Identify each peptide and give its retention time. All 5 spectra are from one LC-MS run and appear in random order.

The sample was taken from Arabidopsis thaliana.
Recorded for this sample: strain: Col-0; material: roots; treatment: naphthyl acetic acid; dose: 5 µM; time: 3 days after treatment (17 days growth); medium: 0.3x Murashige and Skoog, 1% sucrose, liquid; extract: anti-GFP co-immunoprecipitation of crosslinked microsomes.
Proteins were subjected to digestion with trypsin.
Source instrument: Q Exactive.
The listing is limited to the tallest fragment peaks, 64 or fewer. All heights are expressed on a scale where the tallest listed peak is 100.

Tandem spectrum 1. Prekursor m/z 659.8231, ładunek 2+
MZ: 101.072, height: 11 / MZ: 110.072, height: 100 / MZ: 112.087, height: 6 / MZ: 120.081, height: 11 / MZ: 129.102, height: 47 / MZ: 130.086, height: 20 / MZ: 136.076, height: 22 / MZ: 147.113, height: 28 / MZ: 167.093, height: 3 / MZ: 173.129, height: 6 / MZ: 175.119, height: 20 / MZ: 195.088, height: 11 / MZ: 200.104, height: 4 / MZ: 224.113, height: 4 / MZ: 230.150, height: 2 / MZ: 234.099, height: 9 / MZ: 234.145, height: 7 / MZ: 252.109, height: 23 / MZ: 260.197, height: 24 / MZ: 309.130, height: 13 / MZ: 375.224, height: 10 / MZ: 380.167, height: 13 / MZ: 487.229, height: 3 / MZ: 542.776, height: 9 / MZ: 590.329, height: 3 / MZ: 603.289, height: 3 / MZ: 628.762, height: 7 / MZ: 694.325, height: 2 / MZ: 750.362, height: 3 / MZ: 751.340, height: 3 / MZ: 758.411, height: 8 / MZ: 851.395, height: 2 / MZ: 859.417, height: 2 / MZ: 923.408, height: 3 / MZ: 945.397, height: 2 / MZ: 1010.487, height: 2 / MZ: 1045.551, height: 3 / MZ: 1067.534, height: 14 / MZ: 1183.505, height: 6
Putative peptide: GGHGAYTNSVDLK [99%]
Assignments: y1 +K = 147.113 | y2 +L = 260.197 | y3 +D = 375.224 | y10 = 1067.534 | b3 +GGH = 252.109 | b4 +G = 309.130 | b5 +A = 380.167 | y1-H2O = 129.102 | y1-NH3 = 130.086 | y7-H2O = 758.411 | b3-H2O = 234.099 | a3 = 224.113 | internal-GH-CO = 167.093 | internal-GH = 195.088 | immonium H = 110.072 | immonium Y = 136.076
Eluted at 32.4 min

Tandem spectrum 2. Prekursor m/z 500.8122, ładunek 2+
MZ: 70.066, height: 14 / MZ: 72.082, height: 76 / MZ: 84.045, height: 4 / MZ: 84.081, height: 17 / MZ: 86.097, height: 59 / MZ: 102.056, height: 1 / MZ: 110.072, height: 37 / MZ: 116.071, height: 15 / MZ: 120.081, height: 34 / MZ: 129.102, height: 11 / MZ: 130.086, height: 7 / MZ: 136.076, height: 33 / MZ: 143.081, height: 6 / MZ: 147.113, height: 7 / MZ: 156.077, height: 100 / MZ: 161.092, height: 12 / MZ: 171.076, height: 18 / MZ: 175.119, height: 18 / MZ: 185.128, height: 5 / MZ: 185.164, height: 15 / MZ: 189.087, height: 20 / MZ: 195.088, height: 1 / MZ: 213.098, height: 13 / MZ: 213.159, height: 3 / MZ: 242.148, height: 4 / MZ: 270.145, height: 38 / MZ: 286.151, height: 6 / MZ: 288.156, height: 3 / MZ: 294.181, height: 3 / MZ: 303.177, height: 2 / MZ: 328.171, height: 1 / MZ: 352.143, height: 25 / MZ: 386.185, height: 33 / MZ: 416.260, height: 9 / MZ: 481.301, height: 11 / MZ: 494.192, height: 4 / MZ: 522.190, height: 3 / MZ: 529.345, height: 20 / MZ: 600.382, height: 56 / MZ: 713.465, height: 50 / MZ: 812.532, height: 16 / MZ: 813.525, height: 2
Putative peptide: STVIALLQR [95%]
Assignments: y1 +R = 175.119 | y2 +Q = 303.177 | y3 +L = 416.260 | y4 +L = 529.345 | y5 +A = 600.382 | y6 +I = 713.465 | y7 +V = 812.532 | b2 +ST = 189.087 | b3 +V = 288.156 | y2-NH3 = 286.151 | b2-H2O = 171.076 | b3-H2O = 270.145 | a2 = 161.092 | internal-IA = 185.128 | internal-VI-CO = 185.164 | internal-VI = 213.159 | internal-LQ = 242.148 | immonium V = 72.082 | immonium Q-NH3 = 84.045 | immonium L/I = 86.097
Eluted at 61.8 min

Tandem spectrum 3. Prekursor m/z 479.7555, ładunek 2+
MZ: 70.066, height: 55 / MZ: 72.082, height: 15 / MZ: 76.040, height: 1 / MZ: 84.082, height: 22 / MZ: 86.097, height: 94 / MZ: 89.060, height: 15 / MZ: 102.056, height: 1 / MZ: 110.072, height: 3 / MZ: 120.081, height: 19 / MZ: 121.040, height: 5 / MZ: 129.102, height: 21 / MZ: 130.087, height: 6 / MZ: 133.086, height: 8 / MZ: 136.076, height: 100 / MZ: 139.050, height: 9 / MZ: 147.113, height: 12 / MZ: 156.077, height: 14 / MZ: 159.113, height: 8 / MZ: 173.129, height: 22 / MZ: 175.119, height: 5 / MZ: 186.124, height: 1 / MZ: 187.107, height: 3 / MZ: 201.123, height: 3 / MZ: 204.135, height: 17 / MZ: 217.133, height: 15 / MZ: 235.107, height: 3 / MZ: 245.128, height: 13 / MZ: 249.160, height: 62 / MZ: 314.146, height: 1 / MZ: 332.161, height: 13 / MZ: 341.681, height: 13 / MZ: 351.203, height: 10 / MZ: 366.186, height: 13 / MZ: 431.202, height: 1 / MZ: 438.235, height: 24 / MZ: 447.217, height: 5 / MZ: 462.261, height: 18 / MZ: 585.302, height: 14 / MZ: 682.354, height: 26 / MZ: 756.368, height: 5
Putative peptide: YIPFSFGK [99%]
Assignments: y1 +K = 147.113 | y2 +G = 204.135 | y3 +F = 351.203 | y4 +S = 438.235 | y5 +F = 585.302 | y6 +P = 682.354 | y6(2+) = 341.681 | y1-H2O = 129.102 | y1-NH3 = 130.087 | y2-H2O = 186.124 | y2-NH3 = 187.107 | a2 = 249.160 | internal-PF-CO = 217.133 | internal-FS = 235.107 | internal-PF = 245.128 | internal-PFS = 332.161 | immonium P = 70.066 | immonium K-NH3 = 84.082 | immonium L/I = 86.097 | immonium F = 120.081 | immonium Y = 136.076
Eluted at 65.6 min

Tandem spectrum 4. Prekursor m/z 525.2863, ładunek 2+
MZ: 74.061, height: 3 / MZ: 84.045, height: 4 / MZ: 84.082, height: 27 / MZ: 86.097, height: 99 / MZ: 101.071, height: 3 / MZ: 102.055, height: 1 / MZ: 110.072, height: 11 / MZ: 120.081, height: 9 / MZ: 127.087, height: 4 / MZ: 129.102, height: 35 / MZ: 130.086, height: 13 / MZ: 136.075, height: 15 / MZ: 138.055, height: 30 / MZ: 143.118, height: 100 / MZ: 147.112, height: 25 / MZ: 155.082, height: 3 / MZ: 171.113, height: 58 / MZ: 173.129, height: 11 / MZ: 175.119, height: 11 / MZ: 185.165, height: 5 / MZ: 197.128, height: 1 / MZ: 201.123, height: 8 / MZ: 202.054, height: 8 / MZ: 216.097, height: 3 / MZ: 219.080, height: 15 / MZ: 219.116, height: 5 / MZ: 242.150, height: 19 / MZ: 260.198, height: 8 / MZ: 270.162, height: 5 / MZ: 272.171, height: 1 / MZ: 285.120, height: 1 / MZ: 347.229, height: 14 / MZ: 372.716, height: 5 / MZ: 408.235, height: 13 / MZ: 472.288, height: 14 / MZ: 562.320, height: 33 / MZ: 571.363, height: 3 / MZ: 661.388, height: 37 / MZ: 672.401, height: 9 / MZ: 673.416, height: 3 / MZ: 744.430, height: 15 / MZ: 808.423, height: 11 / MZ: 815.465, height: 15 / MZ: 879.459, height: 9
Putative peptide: GLAM[+15.9949]VSQSLK [99%]
Assignments: y1 +K = 147.112 | y2 +L = 260.198 | y3 +S = 347.229 | y5 +SQ = 562.320 | y6 +V = 661.388 | y7 +M[+15.9949] = 808.423 | y8 +A = 879.459 | b2 +GL = 171.113 | b3 +A = 242.150 | y1-H2O = 129.102 | y1-NH3 = 130.086 | y7-CH4SO = 744.430 | y8-CH4SO = 815.465 | a2 = 143.118 | internal-SL-CO = 173.129 | internal-SL = 201.123 | internal-SQ = 216.097 | internal-AM[+15.9949] = 219.080 | immonium Q-NH3 = 84.045 | immonium K-NH3 = 84.082 | immonium L/I = 86.097 | immonium Q = 101.071
Eluted at 39.2 min

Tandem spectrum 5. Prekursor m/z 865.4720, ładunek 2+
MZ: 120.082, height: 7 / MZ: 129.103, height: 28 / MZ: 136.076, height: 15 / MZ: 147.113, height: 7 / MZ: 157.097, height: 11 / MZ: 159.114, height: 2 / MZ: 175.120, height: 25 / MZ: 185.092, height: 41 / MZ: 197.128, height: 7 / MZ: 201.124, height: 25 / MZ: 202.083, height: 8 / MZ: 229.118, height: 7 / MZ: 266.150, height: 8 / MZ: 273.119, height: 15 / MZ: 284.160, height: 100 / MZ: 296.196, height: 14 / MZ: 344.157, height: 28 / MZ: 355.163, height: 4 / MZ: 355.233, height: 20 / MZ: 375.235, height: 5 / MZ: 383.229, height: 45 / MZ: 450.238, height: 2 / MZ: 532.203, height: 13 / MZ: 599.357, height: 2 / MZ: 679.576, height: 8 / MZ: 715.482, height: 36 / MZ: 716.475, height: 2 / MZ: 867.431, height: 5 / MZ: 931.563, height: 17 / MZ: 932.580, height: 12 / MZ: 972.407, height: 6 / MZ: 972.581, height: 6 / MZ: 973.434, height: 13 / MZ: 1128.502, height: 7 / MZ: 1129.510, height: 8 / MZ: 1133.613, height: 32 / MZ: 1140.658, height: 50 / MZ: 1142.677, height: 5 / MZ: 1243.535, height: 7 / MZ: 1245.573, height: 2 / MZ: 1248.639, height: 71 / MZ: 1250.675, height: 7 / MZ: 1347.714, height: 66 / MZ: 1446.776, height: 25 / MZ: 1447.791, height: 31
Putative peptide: SPVVVDSDTDLKVTVR [99%]
Assignments: y1 +R = 175.120 | y3 +TV = 375.235 | y6 +LKV = 715.482 | y8 +TD = 931.563 | y10 +SD = 1133.613 | y11 +D = 1248.639 | y12 +V = 1347.714 | y13 +V = 1446.776 | b2 +SP = 185.092 | b3 +V = 284.160 | b4 +V = 383.229 | b3-H2O = 266.150 | a2 = 157.097 | a4 = 355.233 | internal-PV = 197.128 | internal-VT = 201.124 | internal-DL = 229.118 | internal-PVV = 296.196 | y13 M+1 = 1447.791
Eluted at 54.1 min